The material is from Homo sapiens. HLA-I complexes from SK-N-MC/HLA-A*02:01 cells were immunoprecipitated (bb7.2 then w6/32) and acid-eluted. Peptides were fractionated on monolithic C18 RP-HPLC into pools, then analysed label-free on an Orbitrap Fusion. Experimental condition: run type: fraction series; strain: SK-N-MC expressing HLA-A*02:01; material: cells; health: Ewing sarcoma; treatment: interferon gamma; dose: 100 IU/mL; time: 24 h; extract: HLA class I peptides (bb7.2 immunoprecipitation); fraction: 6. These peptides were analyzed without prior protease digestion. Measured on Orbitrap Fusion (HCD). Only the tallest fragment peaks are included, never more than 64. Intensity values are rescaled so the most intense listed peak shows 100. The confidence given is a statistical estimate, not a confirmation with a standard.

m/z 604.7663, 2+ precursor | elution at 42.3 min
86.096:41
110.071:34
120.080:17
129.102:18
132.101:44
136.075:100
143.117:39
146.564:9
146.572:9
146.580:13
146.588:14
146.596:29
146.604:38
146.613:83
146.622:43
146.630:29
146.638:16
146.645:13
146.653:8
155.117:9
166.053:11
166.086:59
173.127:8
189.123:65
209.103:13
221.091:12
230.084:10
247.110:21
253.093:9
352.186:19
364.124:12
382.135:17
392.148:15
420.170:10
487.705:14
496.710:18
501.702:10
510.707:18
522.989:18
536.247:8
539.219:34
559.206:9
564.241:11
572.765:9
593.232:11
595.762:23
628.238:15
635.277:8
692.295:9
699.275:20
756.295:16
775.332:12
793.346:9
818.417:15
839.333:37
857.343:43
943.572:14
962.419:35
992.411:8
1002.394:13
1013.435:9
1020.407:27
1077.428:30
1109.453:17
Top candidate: VM(ox)EDHAGTYGL
Chance of being right: 99%
Runners-up: n/a
Modifications: oxidation on M2 | Molecular formula: C51H77N13O19S | Monoisotopic mass: 1207.5179 Da | Bonds covered: 8 of 10 | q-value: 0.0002 | From protein: Microtubule-associated protein tau (MAPT, P10636) | Position in protein: 10-20 | Organism: Homo sapiens
Peak assignments:
86.096  L/I immonium
110.071  H immonium
132.101  y1
136.075  Y immonium
189.123  y2
209.103  int. HA
221.091  int. YG
247.110  b2
253.093  int. DH
352.186  y3
364.124  int. EDH-H2O
382.135  int. EDH
420.170  b8-H2O++
501.702  b9-H2O++
510.707  b9++
539.219  b10++
564.241  b5-CH4SO
572.765  p-CH4SO++
595.762  p-H2O++
628.238  b5
635.277  b6-CH4SO
692.295  b7-CH4SO
699.275  b6
756.295  b7
793.346  b8-CH4SO
839.333  b8-H2O
857.343  b8
962.419  y9
992.411  a9
1002.394  b9-H2O
1013.435  b10-CH4SO
1020.407  b9
1077.428  b10
1109.453  y10